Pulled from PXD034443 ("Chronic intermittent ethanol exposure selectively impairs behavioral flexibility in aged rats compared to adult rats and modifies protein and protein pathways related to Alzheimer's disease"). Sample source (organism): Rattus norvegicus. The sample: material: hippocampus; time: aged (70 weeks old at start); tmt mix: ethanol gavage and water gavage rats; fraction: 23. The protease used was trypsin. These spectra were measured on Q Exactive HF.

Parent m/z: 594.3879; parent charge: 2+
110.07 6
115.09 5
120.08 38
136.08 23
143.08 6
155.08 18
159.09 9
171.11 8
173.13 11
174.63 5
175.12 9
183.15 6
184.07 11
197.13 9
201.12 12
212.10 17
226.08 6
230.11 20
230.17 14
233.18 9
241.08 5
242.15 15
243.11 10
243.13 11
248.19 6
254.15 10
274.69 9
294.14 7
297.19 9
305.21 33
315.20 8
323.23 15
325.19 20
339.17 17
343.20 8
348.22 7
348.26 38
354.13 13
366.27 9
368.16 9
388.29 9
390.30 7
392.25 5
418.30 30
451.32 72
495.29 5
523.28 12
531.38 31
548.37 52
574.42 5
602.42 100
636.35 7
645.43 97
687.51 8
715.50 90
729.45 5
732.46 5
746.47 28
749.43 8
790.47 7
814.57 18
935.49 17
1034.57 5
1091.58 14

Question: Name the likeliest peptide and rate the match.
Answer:
  [TMTpro]-LLALVNQL: 90%

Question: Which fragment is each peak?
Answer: 418.30 is b1, 531.38 is b2, 602.42 is b3, 715.50 is b4, 814.57 is b5, 242.15 is y2-18, 243.13 is y2-17, 390.30 is a1, 574.42 is a3, 687.51 is a4, 305.21 is cleaved tag

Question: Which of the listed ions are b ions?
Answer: b1, b2, b3, b4 and b5.

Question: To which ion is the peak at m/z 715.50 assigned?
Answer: The peak at m/z 715.50 comes from b4, that is, the first 4 residues (LLAL), charge 1+.